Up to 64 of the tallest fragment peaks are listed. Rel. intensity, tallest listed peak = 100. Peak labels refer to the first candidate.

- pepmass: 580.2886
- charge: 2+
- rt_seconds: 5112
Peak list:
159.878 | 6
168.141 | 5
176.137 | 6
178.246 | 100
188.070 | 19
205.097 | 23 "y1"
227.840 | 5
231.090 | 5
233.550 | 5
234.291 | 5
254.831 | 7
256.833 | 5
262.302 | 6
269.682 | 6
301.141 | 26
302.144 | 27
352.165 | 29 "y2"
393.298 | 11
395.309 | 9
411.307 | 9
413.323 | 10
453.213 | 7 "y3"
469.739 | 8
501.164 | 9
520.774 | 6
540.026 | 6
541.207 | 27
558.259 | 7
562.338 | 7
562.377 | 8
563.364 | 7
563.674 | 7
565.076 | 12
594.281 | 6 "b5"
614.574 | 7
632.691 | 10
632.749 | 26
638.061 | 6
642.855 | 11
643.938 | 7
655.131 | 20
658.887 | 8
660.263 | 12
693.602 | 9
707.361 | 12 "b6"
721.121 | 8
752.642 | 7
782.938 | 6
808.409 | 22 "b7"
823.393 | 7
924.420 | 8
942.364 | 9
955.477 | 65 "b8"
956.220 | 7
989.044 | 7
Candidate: HAWAQLTFW (98%)
Mods: none
Monoisotopic mass: 1158.5611 Da
Precursor mass error: +1.4 ppm
Matched intensity: 23%
Bond coverage: 4 of 8
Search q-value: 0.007
From protein: Transmembrane protein 205 (TMEM205, Q6UW68)
Residues: 76-84
Taxon: Homo sapiens
Residues whose order the peaks leave open: H1-Q5

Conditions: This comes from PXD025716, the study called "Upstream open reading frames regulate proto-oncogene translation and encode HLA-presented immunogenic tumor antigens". Sample organism: Homo sapiens. Experimental condition: material: CD34-enriched hematopoietic progenitor cells from mobilized blood; clinical group: benign (no hematological malignancy); extract: HLA class I peptides (W6/32 immunoaffinity); method: nano-LC-MS/MS, Orbitrap Fusion Lumos, CID, positive. Which protease was used? None; the peptides were measured undigested. Fragmentation was done with CID.